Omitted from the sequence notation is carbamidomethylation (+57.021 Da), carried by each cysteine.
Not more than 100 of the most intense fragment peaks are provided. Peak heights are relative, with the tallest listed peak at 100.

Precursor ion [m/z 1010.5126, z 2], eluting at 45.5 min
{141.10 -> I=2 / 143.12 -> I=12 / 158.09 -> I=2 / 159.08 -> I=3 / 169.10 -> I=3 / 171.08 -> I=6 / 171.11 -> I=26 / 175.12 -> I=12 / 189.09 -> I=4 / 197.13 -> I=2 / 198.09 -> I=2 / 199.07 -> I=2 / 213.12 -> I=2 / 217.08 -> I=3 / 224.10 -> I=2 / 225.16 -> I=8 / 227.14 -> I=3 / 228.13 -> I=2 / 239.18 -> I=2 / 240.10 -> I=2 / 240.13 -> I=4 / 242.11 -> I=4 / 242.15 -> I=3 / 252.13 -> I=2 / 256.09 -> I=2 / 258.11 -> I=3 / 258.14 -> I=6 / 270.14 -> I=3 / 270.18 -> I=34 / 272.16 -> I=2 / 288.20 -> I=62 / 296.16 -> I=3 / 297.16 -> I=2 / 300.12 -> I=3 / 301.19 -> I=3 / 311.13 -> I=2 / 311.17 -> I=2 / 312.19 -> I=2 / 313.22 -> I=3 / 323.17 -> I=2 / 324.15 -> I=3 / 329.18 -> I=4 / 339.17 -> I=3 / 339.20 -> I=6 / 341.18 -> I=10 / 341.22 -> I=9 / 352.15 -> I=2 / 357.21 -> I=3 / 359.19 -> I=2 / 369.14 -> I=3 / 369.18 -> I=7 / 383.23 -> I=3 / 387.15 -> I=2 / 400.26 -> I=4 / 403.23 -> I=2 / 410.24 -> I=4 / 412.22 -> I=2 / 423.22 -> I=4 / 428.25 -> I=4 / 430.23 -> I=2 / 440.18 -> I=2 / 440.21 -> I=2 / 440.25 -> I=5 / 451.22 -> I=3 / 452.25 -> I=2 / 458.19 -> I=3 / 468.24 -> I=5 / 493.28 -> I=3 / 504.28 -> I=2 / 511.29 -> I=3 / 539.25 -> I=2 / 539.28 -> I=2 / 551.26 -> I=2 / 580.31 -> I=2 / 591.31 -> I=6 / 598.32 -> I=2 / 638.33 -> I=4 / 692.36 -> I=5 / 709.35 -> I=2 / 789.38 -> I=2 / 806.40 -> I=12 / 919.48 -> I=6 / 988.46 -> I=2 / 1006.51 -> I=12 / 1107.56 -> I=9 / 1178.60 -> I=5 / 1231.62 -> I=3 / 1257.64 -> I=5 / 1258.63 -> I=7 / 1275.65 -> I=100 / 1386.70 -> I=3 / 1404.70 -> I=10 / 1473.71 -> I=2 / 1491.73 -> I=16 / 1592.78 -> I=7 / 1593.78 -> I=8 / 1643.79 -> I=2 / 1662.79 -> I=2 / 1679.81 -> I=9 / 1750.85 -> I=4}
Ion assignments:
y12: 1275.65
y2: 288.20
b3: 270.18
b2: 171.11
y14: 1491.73
y7: 806.40
a2: 143.12
y1: 175.12
y9: 1006.51
y13: 1404.70
b4: 341.22
y10: 1107.56
y16: 1679.81
y15 iso1: 1593.78
y15: 1592.78
y12-NH3: 1258.63
int. VAS: 258.14
y5: 591.31
y8: 919.48
int. ST-H2O: 171.08
y12-H2O: 1257.64
y11: 1178.60
y6: 692.36
int. INT: 329.18
int. VAS-H2O: 240.13
a5: 400.26
int. ST: 189.09
b5: 428.25
y12++: 638.33
y17: 1750.85
b5-H2O: 410.24
int. PA: 169.10
a4: 313.22
int. AS: 159.08
int. PAT: 270.14
b6-H2O: 511.29
y13-H2O: 1386.70
int. SE: 217.08
int. SE-H2O: 199.07
y7-NH3: 789.38
int. IN: 228.13
y3: 403.23
y4: 504.28
int. PAT-H2O: 252.13
y1-NH3: 158.09
int. VAST: 359.19
b7-H2O: 598.32
int. PA-CO: 141.10
int. INT-H2O: 311.17
y14-H2O: 1473.71
Possible identities:
* GLVASTSEPATSINTSTDLR, very high
Formula: C83H142N24O34
Precursor error: -0.7 ppm
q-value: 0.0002

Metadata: This one is from Synechococcus elongatus PCC 7942 = FACHB-805. Sample details: strain: PCC 7942; material: isolated thylakoid membranes; genotype: wild type; medium: BG11; treatment: growth light (40 µmol photons m-2 s-1); time: 14 days. Protease: trypsin. The spectra were recorded on Q Exactive.